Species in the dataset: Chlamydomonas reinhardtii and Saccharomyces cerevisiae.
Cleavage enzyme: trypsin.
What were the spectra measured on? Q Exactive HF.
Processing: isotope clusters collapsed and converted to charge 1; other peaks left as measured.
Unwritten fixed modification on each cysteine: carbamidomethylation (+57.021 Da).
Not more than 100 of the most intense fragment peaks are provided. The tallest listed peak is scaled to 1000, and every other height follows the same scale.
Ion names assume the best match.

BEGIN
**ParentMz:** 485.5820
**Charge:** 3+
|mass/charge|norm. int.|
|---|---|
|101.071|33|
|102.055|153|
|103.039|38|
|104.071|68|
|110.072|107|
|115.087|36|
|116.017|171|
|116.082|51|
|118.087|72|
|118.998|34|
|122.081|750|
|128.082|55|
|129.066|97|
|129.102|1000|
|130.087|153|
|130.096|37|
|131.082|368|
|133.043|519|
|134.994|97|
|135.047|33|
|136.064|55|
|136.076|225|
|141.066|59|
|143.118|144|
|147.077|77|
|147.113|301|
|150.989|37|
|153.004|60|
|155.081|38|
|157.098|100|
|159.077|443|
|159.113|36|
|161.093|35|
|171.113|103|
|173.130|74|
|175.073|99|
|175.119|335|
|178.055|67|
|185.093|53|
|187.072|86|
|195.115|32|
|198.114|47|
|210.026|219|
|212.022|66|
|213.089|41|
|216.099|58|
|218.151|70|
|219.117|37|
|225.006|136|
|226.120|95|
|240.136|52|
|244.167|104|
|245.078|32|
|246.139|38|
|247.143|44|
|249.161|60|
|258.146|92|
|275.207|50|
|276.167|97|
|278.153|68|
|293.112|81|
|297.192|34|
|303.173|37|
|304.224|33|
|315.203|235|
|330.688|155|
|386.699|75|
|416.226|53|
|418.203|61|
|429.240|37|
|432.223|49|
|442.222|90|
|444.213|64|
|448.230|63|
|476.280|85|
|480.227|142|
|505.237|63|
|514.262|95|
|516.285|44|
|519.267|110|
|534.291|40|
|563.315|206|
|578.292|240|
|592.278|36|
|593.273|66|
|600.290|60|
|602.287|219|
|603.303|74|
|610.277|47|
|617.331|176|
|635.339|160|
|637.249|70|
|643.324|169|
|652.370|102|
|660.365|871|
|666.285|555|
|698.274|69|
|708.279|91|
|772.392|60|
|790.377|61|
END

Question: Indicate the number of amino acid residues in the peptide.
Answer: The peptide has 12 residues.

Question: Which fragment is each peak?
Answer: 129.10 = y1-H2O; 660.37 = y6; 133.04 = immonium C(cam); 147.11 = y1; 136.08 = immonium Y; 563.32 = y5; 617.33 = b5-H2O; 635.34 = b5; 330.69 = y6++; 102.06 = immonium E; 130.09 = y1-NH3; 476.28 = y4; 275.21 = y2; 516.29 = b4-H2O; 534.29 = b4

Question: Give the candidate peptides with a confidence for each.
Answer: KLYETCPSSNKK (confidence 0.99)

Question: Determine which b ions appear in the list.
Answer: b4 and b5.

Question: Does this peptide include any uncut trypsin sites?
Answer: The peptide has 2, after K1 and K11.

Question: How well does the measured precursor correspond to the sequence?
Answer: Computed m/z 485.5818, giving +0.5 ppm error.